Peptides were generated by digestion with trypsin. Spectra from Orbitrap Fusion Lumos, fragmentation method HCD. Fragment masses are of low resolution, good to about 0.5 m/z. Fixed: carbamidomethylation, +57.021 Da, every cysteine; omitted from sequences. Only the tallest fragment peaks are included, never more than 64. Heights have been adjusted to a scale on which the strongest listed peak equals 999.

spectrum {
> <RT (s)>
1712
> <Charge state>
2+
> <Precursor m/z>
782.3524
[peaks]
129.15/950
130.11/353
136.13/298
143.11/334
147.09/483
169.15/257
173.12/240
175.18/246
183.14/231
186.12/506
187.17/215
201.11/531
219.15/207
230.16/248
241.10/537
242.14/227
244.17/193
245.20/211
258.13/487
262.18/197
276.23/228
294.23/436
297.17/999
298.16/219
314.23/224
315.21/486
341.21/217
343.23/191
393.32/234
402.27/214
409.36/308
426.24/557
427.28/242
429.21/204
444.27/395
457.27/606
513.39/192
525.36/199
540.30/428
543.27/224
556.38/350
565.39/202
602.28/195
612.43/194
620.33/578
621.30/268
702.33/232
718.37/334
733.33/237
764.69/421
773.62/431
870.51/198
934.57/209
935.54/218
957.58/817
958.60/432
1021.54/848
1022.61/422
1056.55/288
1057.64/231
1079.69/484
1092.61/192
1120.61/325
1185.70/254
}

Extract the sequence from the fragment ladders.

At charge 2+, a precursor m/z of 782.3524 gives a neutral mass of 1562.690 Da.

Here is the y series, read from the C-terminus and starting from water plus a proton (19.018):
y1 147.09: +128.07 = K/Q
y2 294.23: +147.14 = tentatively F, or M(+15.99)
y3 457.27: +163.04 = Y
y4 620.33: +163.06 = Y
y5 733.33: +113.00 = L/I
y7 934.57: +201.24 = a gap, perhaps N + S
y8 1021.54: +86.97 = S
y9 1120.61: +99.07 = V
What remains between the final y ion and the whole peptide (MH+)? 443.09 = an unresolved gap

Reading the b ions from the N-terminus, with a proton (1.007) as the start:
b 187.17: +186.16 = a gap, perhaps W, or A + D, or E + G, or S + V
b 315.21: +128.04 = K/Q
b 444.27: +129.06 = E
b 543.27: +99.00 = V

The steps fix [gap 186.16](K/Q)EVS[gap 201.24]LYY[gap 147.14](K/Q), where a mass stands for residues that they leave open. Leu and Ile weigh the same, so both are written L.

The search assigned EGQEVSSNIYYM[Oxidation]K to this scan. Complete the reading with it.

EG accounts for the 186.16 gap (calc. 186.064).
SN accounts for the 201.24 gap (calc. 201.075).
M[Oxidation] accounts for the 147.14 gap (calc. 147.035).
Its calculated mass is 1562.692 Da, and the precursor gives 1562.690.

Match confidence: 99%
Annotation:
297.17  b3-H2O
129.15  y1-H2O
1021.54  y8
457.27  y3
620.33  y4
426.24  b4-H2O
315.21  b3
147.09  y1
294.23  y2
773.62  prec-H2O++
1022.61  y8 M+1
444.27  b4
1120.61  y9
136.13  immonium Y
621.30  y4 M+1
169.15  b2-H2O
733.33  y5
276.23  y2-H2O
543.27  b5
187.17  b2
934.57  y7
525.36  b5-H2O
602.28  y4-H2O